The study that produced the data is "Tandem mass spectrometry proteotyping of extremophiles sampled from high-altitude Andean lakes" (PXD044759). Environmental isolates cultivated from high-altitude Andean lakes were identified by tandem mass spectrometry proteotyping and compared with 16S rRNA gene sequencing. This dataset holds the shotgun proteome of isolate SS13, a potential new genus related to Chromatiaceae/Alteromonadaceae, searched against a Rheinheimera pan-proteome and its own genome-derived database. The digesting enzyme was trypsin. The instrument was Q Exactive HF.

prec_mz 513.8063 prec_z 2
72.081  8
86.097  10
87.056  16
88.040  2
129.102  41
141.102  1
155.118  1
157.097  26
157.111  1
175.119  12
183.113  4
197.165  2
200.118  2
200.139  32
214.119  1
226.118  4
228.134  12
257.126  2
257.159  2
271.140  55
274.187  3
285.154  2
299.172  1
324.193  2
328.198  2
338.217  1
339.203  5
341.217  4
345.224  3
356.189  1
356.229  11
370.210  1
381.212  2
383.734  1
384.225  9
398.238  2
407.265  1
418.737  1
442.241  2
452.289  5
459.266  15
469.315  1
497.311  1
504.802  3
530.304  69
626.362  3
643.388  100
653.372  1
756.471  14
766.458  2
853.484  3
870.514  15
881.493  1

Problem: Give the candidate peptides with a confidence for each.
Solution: GVNILANAVR [0.99]

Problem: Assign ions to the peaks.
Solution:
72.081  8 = imm. V
86.097  10 = imm. L/I
87.056  16 = imm. N
88.040  2 = ?
129.102  41 = a2
141.102  1 = ?
155.118  1 = ?
157.097  26 = b2
157.111  1 = ?
175.119  12 = y1
183.113  4 = ?
197.165  2 = ?
200.118  2 = ?
200.139  32 = internal NI-CO
214.119  1 = internal VN
226.118  4 = ?
228.134  12 = internal NI
257.126  2 = internal ANA
257.159  2 = y2-NH3
271.140  55 = b3
274.187  3 = y2
285.154  2 = internal NAV
299.172  1 = internal LAN
324.193  2 = ?
328.198  2 = y3-NH3
338.217  1 = ?
339.203  5 = ?
341.217  4 = internal NIL
345.224  3 = y3
356.189  1 = ?
356.229  11 = a4
370.210  1 = internal LANA
381.212  2 = ?
383.734  1 = ?
384.225  9 = b4
398.238  2 = ?
407.265  1 = ?
418.737  1 = ?
442.241  2 = y4-NH3
452.289  5 = ?
459.266  15 = y4
469.315  1 = a5
497.311  1 = b5
504.802  3 = p-H2O++
530.304  69 = y5
626.362  3 = y6-NH3
643.388  100 = y6
653.372  1 = ?
756.471  14 = y7
766.458  2 = ?
853.484  3 = y8-NH3
870.514  15 = y8
881.493  1 = ?

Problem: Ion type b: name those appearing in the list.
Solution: b2, b3, b4 and b5.

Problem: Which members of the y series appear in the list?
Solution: y1, y2, y3, y4, y5, y6, y7 and y8.

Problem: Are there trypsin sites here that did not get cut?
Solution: The peptide contains none.

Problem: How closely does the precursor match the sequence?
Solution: Calculation gives m/z 513.8064, hence an error of -0.1 ppm.